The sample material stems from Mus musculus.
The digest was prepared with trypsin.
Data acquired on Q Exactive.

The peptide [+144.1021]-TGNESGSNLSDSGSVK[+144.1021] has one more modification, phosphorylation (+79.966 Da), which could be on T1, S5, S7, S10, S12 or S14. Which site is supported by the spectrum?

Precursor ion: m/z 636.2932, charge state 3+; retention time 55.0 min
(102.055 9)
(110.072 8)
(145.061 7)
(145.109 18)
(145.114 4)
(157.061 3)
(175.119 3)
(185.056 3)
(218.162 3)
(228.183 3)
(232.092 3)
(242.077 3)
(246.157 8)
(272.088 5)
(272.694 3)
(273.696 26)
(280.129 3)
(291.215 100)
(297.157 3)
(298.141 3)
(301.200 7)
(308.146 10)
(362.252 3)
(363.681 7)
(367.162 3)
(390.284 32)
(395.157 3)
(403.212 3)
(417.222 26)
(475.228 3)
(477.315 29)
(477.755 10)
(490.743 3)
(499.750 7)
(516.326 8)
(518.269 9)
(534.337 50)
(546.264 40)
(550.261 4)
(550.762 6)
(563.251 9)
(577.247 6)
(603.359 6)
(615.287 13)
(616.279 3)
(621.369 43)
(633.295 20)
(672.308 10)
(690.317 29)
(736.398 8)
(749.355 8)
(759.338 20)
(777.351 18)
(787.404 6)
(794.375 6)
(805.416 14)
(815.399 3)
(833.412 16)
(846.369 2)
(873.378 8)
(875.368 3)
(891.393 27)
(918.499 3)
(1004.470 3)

Answer: S10 ([+144.1021]-TGNESGSNLS[+79.9663]DSGSVK[+144.1021]). For y5 at 621.369 and y6 at 736.398, S10 gives a match and placement on S12 gives none. A modification at S10 accounts for b7 at 777.351, b8 at 891.393 and b9 at 1004.470, whereas one at S7 does not. Supporting ion data: y3 at 477.315, y4 at 534.337 and y5 at 621.369. Fit: S10, not S14.

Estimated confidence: very high, 99%
Fragment matches: 291.215 y1, 390.284 y2, 477.315 y3, 534.337 y4, 621.369 y5, 736.398 y6, 246.157 b1, 417.222 b3, 546.264 b4, 633.295 b5, 690.317 b6, 777.351 b7, 891.393 b8, 1004.470 b9, 516.326 y4-H2O, 603.359 y5-H2O, 805.416 y7-H3PO4, 403.212 y7-H3PO4++, 918.499 y8-H3PO4, 615.287 b5-H2O, 672.308 b6-H2O, 759.338 b7-H2O, 873.378 b8-H2O, 218.162 a1, 518.269 a4, 749.355 a7, 145.061 internal-SG, 232.092 internal-SGS, 102.055 imm(E), 145.109 tag ion